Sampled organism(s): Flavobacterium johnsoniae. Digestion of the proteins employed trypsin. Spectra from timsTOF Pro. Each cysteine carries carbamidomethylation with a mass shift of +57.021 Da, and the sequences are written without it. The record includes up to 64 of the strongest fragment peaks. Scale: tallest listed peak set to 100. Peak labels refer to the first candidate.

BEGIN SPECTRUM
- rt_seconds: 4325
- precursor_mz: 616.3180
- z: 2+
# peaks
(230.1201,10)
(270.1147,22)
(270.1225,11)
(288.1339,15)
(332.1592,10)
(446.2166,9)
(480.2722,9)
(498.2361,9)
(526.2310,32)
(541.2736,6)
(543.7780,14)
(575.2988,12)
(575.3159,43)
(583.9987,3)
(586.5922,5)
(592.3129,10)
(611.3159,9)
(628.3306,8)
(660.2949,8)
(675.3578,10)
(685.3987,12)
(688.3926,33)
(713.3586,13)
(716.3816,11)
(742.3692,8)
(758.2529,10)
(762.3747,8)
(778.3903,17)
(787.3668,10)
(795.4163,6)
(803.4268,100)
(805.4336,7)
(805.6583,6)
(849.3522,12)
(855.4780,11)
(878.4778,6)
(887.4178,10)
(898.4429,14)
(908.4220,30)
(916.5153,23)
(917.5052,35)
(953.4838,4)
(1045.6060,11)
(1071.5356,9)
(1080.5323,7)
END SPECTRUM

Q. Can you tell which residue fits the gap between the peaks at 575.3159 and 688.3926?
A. The distance between the peaks is 113.0767, which fits the residue mass of leucine or isoleucine (L/I), 113.0841.

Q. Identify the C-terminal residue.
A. Arginine [R].

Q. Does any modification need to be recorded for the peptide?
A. No, none to report.

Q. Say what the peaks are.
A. y(5) at 575.32, y(6) at 688.39, y(7) at 803.43, y(8) at 916.52, b(7) at 887.42, b(4)-H2O at 526.23, a(2) at 288.13

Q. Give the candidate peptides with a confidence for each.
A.
1. EWLDIETGLR (confident)

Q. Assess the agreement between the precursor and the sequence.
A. The mass error is -2.4 ppm, as the calculated m/z is 616.3195.

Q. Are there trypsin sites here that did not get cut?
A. Zero missed sites.

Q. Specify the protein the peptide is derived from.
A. TonB-dependent receptor, plug (Fjoh_3092, A5FFB9), residues 453 to 462.